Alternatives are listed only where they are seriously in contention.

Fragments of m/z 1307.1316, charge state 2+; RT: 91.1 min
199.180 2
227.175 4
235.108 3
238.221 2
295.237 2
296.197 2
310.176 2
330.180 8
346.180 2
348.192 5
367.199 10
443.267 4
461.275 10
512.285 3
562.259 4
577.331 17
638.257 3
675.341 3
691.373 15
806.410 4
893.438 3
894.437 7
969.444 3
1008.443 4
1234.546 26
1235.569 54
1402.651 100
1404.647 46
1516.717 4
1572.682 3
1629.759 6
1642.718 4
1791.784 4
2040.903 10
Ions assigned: 199.180 = a2; 227.175 = b2; 235.108 = int SF; 296.197 = b3-H2O; 310.176 = y2; 330.180 = int LSF-H2O; 348.192 = int LSF; 367.199 = y3; 443.267 = b4-H2O; 461.275 = b4; 577.331 = y5; 691.373 = y6; 806.410 = y7; 893.438 = y8; 1234.546 = y11; 1402.651 = y13; 1629.759 = y16
Proposed peptide: ILSFLSYC[Carbamidomethyl]GGLPAPEDSDNPLGYK (strong)
PTMs: carbamidomethylation on C8; Formula: C118H177N27O38S; Theoretical neutral mass: 2612.2469 Da; Mass error: +0.7 ppm; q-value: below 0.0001; Protein: Saccharopine dehydrogenase [NADP(+), L-glutamate-forming] (SMACR_02595, A0A8S9A061); Taxon: Sordaria macrospora

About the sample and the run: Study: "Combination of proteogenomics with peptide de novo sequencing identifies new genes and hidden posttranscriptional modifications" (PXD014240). Organism: Sordaria macrospora. Sample details: strain: R19027 (wild type); genotype: wild type; genome: PRJNA391581; material: mycelium; time: 7 days; medium: BMM liquid medium; method: trypsin digestion, pH 8. The digest was prepared with trypsin.